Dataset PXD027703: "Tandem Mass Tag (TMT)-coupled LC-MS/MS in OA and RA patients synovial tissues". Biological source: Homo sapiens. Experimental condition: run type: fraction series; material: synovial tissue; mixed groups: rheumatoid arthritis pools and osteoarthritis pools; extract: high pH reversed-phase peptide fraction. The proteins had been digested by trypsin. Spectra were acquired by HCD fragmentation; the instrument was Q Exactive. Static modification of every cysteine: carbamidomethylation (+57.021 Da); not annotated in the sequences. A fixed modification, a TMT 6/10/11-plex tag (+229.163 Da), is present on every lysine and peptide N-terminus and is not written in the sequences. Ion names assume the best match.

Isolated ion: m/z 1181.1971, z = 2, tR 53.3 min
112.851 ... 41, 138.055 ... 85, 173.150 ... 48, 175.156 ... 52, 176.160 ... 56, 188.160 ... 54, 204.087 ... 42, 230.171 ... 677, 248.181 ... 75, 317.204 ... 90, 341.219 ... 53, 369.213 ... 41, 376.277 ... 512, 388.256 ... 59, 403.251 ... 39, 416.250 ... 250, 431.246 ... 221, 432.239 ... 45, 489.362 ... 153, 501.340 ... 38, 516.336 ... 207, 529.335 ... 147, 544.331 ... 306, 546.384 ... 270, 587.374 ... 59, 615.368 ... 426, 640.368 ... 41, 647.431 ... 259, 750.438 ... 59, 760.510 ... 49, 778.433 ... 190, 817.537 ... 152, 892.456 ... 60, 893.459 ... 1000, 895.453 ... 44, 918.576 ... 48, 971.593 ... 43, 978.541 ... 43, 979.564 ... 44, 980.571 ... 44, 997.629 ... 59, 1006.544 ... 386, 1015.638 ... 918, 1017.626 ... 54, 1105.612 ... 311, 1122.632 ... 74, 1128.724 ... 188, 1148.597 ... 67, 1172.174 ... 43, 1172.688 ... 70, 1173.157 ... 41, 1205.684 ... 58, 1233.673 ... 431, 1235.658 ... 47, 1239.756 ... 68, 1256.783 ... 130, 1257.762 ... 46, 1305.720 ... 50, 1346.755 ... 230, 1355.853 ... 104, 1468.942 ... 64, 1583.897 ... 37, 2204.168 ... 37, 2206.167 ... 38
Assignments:
- whole tag, 230.171
- b1, 317.204
- internal IVQ, 341.219
- internal LPTG, 369.213
- y1, 376.277
- a2, 403.251
- b2, 431.246
- y2, 489.362
- a3, 516.336
- b3, 544.331
- y3, 546.384
- a4, 587.374
- b4, 615.368
- y4, 647.431
- a5, 750.438
- y5, 760.510
- b5, 778.433
- y6, 817.537
- b6, 893.459
- y8-18, 997.629
- b7, 1006.544
- y8, 1015.638
- b8, 1105.612
- y9, 1128.724
- prec-17^2, 1172.688
- a9, 1205.684
- b9, 1233.673
- y10-17, 1239.756
- y10, 1256.783
- b10, 1346.755
- y11, 1355.853
- y12, 1468.942
Best hit: SNLAYDIVQLPTGLTGIK (confident)
Molecular formula: C102[13C]8H183N23[15N]2O31 | Precursor mass error: +3.2 ppm | Bonds covered: 16 of 17 | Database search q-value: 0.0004 | Measured neutral mass: 2360.380 Da